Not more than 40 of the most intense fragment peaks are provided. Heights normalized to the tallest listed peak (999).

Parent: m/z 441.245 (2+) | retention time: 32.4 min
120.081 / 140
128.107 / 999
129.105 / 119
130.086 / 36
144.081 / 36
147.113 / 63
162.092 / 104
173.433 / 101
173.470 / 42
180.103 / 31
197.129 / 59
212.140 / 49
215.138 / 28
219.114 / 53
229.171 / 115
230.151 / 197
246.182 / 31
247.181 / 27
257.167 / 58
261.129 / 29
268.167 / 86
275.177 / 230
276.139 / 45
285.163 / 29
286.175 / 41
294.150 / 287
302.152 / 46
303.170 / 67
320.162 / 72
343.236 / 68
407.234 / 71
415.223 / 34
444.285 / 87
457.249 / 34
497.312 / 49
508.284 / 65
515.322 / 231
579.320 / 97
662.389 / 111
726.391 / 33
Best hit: [+42.0106]-LFATIM[+15.9949]K
Confidence: highly likely
Other candidates: none found
Monoisotopic mass: 880.4728 Da
Matched intensity: 81%
Backbone bonds with an ion: 6 of 6
From protein: Aminotransferase (HMPREF0397_0747, D5RC12)
Observed mass: 880.475 Da
Stretches of unproven order: none
Peak assignments:
120.081  immonium F
128.107  a1
129.105  y1-H2O
130.086  y1-NH3
147.113  y1
219.114  internal FA
230.151  y2-CH4SO
261.129  internal IM[+15.9949]
268.167  internal ATI-H2O
275.177  a2
276.139  y2-H2O
285.163  b2-H2O
286.175  internal ATI
294.150  y2
302.152  internal FAT-H2O
303.170  b2
320.162  internal FAT
343.236  y3-CH4SO
407.234  y3
444.285  y4-CH4SO
457.249  b4-H2O
508.284  y4
515.322  y5-CH4SO
579.320  y5
662.389  y6-CH4SO
726.391  y6

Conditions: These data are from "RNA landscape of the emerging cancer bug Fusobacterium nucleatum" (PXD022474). The analysed material came from Fusobacterium nucleatum subsp. nucleatum ATCC 23726. Recorded for this sample: strain: ATCC 23726. Protease for the digest: trypsin. The mass spectrometer used was Orbitrap Fusion, with HCD as the fragmentation method.